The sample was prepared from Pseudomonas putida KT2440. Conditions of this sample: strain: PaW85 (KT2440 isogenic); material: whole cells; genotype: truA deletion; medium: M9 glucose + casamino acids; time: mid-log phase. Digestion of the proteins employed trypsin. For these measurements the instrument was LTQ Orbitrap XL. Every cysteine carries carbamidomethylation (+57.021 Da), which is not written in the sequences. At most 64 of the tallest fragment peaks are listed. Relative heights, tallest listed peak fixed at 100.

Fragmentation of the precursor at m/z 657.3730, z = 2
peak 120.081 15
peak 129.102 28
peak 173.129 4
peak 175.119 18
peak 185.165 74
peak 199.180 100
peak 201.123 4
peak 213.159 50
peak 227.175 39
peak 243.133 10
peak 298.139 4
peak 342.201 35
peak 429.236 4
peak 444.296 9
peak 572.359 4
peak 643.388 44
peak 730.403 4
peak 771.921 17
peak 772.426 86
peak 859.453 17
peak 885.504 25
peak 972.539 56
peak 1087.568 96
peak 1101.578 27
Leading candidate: LLDSLEAQGLVR, 0.99
Formula: C57H100N16O19
Intensity explained: 85%
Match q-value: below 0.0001
Observed mass: 1312.731 Da
Order not fixed by the main ion series: G9-V11
Assigned peaks:
| m/z | ion |
|---|---|
| 175.119 | y1 |
| 444.296 | y4 |
| 572.359 | y5 |
| 643.388 | y6 |
| 772.426 | y7 |
| 885.504 | y8 |
| 972.539 | y9 |
| 1087.568 | y10 |
| 227.175 | b2 |
| 342.201 | b3 |
| 429.236 | b4 |
| 199.180 | a2 |
| 173.129 | internal-SL-CO |
| 185.165 | internal-LV-CO |
| 201.123 | internal-SL |
| 213.159 | internal-LV |
| 243.133 | internal-LE |